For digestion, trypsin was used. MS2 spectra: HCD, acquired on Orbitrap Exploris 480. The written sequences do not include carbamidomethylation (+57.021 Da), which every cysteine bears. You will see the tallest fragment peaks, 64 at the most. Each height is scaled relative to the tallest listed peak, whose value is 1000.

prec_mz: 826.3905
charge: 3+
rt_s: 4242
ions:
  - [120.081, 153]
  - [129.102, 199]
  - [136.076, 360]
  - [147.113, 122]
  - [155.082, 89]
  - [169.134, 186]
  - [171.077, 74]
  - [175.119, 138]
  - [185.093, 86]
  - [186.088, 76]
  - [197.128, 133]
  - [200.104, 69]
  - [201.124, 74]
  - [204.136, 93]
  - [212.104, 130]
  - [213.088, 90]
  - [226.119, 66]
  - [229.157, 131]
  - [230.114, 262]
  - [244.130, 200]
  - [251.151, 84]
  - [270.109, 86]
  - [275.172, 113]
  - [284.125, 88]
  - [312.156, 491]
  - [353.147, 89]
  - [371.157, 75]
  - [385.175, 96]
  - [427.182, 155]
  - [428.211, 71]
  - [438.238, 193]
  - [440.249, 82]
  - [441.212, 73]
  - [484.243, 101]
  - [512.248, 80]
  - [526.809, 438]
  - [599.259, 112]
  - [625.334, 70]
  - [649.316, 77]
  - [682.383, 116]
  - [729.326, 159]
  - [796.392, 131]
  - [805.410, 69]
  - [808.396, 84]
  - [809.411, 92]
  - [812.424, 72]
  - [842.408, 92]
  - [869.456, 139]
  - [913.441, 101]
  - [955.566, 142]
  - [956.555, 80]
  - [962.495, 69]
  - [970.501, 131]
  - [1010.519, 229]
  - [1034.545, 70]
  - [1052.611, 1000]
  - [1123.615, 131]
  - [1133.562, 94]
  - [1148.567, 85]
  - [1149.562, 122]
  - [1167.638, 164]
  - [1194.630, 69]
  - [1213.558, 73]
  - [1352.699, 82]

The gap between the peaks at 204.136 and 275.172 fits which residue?
Here the gap is 71.036, a match for alanine (A) with its residue mass of 71.037.

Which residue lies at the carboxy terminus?
Residue: lysine (K).

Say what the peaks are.
120.081 imm. F | 129.102 y1-H2O | 136.076 imm. Y | 147.113 y1 | 204.136 y2 | 251.151 b2 | 275.172 y3 | 438.238 y4 | 729.326 b6 | 812.424 y7 | 842.408 b7 | 869.456 y8 | 913.441 b8 | 970.501 y9 | 1133.562 y10 | 1149.562 b11-CH4SO | 1213.558 b11

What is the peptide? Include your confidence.
  LHTETM[Oxidation]IANEGMYTGQFVYAGK	99%

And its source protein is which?
60S ribosomal protein L2 (RPL2, A0ABP0B1L6, Sporothrix eucalyptigena), residues 71 to 92; it is shared, with other genes numbering 1.